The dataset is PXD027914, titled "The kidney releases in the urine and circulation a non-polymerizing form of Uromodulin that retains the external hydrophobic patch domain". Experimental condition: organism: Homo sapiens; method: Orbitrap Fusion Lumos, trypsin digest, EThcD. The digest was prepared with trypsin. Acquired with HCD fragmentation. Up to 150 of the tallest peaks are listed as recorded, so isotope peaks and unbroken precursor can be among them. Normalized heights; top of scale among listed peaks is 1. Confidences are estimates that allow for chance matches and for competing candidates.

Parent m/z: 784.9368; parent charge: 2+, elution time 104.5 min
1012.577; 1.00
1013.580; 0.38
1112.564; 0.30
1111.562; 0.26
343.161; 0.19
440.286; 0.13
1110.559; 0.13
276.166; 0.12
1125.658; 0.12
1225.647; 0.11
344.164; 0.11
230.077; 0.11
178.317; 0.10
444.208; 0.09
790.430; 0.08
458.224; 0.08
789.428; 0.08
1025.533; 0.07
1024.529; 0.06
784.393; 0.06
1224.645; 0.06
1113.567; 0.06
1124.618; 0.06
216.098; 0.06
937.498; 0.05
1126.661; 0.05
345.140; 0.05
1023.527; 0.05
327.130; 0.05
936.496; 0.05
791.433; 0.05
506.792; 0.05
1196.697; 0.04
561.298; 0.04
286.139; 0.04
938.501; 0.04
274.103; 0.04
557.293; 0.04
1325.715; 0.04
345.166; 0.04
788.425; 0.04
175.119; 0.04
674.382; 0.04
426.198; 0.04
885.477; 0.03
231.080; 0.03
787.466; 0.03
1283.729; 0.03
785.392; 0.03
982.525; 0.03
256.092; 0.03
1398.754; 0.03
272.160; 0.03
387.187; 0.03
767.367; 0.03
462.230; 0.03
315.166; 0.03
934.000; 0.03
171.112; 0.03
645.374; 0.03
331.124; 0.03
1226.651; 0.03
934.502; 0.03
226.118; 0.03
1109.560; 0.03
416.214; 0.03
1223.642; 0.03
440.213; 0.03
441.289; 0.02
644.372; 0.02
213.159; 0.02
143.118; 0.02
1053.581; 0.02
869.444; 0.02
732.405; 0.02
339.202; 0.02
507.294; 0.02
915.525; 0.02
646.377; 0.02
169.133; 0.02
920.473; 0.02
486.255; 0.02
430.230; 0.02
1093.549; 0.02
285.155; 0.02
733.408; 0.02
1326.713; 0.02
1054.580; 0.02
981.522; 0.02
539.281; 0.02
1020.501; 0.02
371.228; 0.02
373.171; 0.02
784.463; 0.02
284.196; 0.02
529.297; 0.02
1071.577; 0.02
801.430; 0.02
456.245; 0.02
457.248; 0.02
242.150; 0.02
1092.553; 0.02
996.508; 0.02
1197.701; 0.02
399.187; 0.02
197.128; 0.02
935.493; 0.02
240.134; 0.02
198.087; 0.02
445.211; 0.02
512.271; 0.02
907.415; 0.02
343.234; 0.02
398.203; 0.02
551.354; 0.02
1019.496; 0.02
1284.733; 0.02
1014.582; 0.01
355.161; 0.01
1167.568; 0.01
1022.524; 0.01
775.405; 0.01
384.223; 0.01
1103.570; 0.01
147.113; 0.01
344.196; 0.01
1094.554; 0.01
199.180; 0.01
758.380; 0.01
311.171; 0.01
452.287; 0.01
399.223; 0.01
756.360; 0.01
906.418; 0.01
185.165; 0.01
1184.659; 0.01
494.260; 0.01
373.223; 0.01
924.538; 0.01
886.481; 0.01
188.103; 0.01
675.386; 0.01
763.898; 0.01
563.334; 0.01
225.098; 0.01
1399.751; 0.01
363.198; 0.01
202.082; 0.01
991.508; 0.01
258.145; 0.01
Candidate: VADSALPQLLVADTR
Probability: 99%
Chemical formula: C68H117N19O23; Mass error: +1.3 ppm; Bonds covered: 12 of 14; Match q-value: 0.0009; Measured neutral mass: 1567.859 Da; Peptide ends: one end was not made by the enzyme; Residues the ladder does not order: V1-A2, A12-D13
Identified fragments:
175.119	y1
276.166	y2
462.230	y4
561.298	y5
674.382	y6
787.466	y7
915.525	y8
1012.577	y9
506.792	y9 2+
1125.658	y10
563.334	y10 2+
1196.697	y11
1283.729	y12
1398.754	y13
171.112	b2
286.139	b3
373.171	b4
444.208	b5
557.293	b6
355.161	b4-H2O
426.198	b5-H2O
539.281	b6-H2O
143.118	a2
258.145	a3
416.214	a5
529.297	a6
256.092	internal-ADS-H2O
272.160	internal-SAL
274.103	internal-ADS
284.196	internal-LVA
339.202	internal-LPQ
345.140	internal-ADSA
387.187	internal-DSAL
399.223	internal-LVAD
452.287	internal-LPQL
551.354	internal-PQLLV
445.211	b5 isotope
507.294	y9 2+ isotope
675.386	y6 isotope
1013.580	y9 isotope
1014.582	y9 2nd isotope
1126.661	y10 isotope
1197.701	y11 isotope
1284.733	y12 isotope
1399.751	y13 isotope